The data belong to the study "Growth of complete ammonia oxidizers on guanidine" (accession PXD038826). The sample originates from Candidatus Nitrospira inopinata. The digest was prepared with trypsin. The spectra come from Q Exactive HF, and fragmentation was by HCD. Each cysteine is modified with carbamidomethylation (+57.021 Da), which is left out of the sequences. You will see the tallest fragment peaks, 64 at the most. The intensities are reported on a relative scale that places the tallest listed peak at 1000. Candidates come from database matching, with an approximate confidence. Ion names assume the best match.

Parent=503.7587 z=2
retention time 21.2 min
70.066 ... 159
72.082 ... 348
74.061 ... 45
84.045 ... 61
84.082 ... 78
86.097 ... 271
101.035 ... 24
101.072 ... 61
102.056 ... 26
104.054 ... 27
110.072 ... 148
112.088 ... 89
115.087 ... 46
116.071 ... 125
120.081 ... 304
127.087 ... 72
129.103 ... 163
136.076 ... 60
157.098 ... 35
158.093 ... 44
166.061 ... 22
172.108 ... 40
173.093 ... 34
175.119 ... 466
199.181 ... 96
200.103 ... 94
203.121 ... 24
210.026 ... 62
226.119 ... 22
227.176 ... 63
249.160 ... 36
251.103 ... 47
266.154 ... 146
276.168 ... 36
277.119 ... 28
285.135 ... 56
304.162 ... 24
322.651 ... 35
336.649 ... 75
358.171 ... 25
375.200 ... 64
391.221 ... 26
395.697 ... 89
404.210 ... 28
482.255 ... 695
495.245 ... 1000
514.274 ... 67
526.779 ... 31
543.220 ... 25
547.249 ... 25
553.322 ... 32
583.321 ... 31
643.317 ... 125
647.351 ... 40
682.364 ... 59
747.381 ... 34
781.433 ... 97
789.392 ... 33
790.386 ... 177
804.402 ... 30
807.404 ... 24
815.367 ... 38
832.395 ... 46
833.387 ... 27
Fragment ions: {"175.119": "y1", "304.162": "y2", "375.200": "y3", "266.154": "y4++", "807.404": "y6", "404.210": "y6++", "101.035": "b1", "200.103": "b2", "832.395": "b7", "158.093": "y1-NH3", "358.171": "y3-NH3", "514.274": "y4-NH3", "643.317": "y5-NH3", "790.386": "y6-NH3", "395.697": "y6-NH3++", "815.367": "b7-NH3", "172.108": "a2", "804.402": "a7", "495.245": "precursor-NH3++", "277.119": "internal-FE", "72.082": "V immonium", "84.045": "E-H2O immonium", "102.056": "E immonium", "112.088": "R-NH3 immonium", "120.081": "F immonium"}
Call: (carb)-GVFERAER 85%; alternatively another sequence or form 15%
Modifications: carbamylation on the N-terminus | Elemental formula: C42H67N15O14 | Explained intensity: 53% | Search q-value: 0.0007 | Protein match: Small ribosomal subunit protein uS4 (rpsD, A0A0S4KTV4) | Protein positions: 76-83 | Neutral mass: 1005.503 Da